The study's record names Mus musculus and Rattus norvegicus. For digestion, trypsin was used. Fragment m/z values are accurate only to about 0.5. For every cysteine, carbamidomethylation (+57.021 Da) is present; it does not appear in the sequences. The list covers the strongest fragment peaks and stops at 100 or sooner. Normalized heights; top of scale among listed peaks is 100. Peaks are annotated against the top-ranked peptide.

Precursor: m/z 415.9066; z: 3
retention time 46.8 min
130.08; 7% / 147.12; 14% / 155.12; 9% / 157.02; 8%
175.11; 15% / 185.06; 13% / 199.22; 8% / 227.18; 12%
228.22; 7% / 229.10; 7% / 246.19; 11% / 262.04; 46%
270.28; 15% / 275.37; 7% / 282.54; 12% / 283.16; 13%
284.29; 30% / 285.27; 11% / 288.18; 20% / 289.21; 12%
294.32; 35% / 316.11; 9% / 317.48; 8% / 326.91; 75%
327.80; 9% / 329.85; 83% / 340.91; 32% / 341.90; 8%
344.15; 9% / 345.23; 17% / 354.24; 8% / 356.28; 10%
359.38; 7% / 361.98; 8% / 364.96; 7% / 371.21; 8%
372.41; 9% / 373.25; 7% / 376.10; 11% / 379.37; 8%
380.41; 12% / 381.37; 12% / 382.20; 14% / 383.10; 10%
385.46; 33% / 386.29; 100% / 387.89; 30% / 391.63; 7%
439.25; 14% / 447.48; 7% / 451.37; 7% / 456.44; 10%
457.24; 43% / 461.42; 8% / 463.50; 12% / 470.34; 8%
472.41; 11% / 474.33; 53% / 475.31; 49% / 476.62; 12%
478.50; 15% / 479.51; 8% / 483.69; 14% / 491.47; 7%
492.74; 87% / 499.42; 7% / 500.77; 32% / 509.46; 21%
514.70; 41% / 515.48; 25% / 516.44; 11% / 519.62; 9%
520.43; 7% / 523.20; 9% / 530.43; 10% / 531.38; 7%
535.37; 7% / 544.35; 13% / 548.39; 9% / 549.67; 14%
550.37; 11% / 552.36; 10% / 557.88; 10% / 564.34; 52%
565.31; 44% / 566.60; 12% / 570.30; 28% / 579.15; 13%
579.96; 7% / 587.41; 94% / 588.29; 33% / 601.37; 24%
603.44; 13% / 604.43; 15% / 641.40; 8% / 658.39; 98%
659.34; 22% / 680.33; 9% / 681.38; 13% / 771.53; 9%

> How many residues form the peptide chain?
Its length is 13 residues.

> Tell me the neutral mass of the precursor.
1244.698 Da, which is the difference m/z − 1.00728 multiplied by 3.

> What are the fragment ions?
y(1) = 147.12, y(2) = 246.19, y(3) = 345.23, y(4) = 474.33, y(5) = 587.41, y(6) = 658.39, y(6)++ = 329.85, y(7) = 771.53, y(7)++ = 386.29, y(9)++ = 472.41, y(11)++ = 544.35, b(10)++ = 451.37, b(11)++ = 500.77, b(12)++ = 550.37, y(1)-NH3 = 130.08, y(11)-H2O++ = 535.37, y(5)++ or b(7)++ = 294.32, b(6)-H2O or y(4)-NH3 = 457.24

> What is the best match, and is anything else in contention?
ASGSTALAIEVVK
Est. probability: 99%

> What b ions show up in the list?
b10, b11 and b12.

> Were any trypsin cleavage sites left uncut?
No missed sites.